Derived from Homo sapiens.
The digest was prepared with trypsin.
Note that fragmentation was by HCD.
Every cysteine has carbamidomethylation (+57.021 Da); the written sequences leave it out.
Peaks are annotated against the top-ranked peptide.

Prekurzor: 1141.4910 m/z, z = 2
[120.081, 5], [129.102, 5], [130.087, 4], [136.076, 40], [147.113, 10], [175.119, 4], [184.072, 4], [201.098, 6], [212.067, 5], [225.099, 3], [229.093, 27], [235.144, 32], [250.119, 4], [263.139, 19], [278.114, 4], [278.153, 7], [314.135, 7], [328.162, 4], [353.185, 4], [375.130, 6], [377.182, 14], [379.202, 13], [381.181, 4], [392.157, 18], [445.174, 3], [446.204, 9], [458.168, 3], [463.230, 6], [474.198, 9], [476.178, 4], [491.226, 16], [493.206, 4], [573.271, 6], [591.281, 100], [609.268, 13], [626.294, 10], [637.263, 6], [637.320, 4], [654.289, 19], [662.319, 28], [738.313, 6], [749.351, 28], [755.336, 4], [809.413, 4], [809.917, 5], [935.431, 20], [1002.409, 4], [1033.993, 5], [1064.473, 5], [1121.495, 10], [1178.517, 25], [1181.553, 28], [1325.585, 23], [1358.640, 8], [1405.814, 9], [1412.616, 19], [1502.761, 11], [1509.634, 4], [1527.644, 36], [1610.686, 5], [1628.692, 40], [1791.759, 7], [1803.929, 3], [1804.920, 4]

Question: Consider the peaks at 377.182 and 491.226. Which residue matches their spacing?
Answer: The spacing of 114.044 matches asparagine (N), whose residue mass is 114.043.

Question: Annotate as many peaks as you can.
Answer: 147.113 -> y1 | 278.153 -> y2 | 379.202 -> y3 | 591.281 -> y5 | 662.319 -> y6 | 749.351 -> y7 | 935.431 -> y8 | 1064.473 -> y9 | 1121.495 -> y10 | 1178.517 -> y11 | 1325.585 -> y12 | 1412.616 -> y13 | 1527.644 -> y14 | 1628.692 -> y15 | 1791.759 -> y16 | 263.139 -> b2 | 377.182 -> b3 | 491.226 -> b4 | 654.289 -> b5 | 755.336 -> b6 | 129.102 -> y1-H2O | 130.087 -> y1-NH3 | 573.271 -> y5-H2O | 1509.634 -> y14-H2O | 1610.686 -> y15-H2O | 474.198 -> b4-NH3 | 637.263 -> b5-NH3 | 738.313 -> b6-NH3 | 235.144 -> a2 | 463.230 -> a4 | 626.294 -> a5 | 201.098 -> internal NN-CO | 229.093 -> internal NN | 250.119 -> internal NY-CO | 278.114 -> internal NY | 314.135 -> internal PDT | 328.162 -> internal VNN | 392.157 -> internal NNY | 445.174 -> internal PDTM | 493.206 -> internal NNYT | 120.081 -> immonium F | 136.076 -> immonium Y

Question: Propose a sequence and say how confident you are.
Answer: YVNNYTN[Deamidated]SFGGEWSAPDTMK [confident]

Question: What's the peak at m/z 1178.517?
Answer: m/z 1178.517 = y11; the last 11 residues (GGEWSAPDTMK), charge 1+.